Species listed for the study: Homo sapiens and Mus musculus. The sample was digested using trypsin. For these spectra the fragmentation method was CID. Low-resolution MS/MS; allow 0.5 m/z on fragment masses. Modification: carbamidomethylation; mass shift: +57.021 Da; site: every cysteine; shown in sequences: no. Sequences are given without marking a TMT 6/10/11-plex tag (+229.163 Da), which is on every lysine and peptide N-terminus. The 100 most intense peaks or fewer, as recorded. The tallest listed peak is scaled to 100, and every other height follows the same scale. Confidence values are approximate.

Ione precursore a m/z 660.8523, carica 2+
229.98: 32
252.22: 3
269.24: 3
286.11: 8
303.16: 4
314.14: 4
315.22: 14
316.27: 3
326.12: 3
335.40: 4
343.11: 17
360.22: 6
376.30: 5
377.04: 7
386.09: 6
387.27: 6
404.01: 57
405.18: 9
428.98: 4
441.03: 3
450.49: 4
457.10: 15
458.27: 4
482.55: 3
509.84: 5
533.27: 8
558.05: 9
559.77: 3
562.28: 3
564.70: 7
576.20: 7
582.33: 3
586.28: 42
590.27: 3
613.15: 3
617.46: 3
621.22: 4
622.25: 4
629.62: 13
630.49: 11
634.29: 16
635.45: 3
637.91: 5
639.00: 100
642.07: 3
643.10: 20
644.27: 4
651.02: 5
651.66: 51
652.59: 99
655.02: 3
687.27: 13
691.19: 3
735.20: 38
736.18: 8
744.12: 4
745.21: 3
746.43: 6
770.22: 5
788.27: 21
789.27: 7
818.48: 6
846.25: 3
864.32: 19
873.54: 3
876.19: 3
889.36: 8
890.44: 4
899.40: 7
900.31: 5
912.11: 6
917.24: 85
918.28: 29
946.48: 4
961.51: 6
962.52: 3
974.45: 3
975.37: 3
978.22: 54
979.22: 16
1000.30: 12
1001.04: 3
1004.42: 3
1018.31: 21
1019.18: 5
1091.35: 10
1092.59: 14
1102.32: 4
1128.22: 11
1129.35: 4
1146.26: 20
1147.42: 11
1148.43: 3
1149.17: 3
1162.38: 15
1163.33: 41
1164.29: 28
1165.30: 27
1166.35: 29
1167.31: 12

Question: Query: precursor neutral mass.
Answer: A neutral mass of 1319.690 Da follows from (m/z − 1.00728) × 2.

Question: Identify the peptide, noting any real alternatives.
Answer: {"LNETTETQR": "99%"}

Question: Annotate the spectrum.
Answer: 286.11 y2-NH3, 303.16 y2, 315.22 a1, 343.11 b1, 386.09 y3-H2O, 404.01 y3, 405.18 y3 13C, 457.10 b2, 458.27 b2 13C, 558.05 a3, 586.28 b3, 634.29 y5, 635.45 y5 13C, 651.66 precursor-H2O(2+), 652.59 precursor-NH3(2+), 687.27 b4, 735.20 y6, 736.18 y6 13C, 770.22 b5-H2O, 788.27 b5, 789.27 b5 13C, 846.25 y7-H2O, 864.32 y7, 889.36 a6, 899.40 b6-H2O, 917.24 b6, 918.28 b6 13C, 978.22 y8, 979.22 y8 13C, 1000.30 b7-H2O, 1018.31 b7, 1019.18 b7 13C, 1146.26 b8, 1147.42 b8 13C

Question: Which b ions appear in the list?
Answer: b1, b2, b3, b4, b5, b6, b7 and b8.

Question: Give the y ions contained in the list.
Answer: y2, y3, y5, y6, y7 and y8.

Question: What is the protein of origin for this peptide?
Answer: Somatostatin receptor type 2 (SSTR2, P30874, Homo sapiens), residues 350 to 358 (shared; other genes: 1).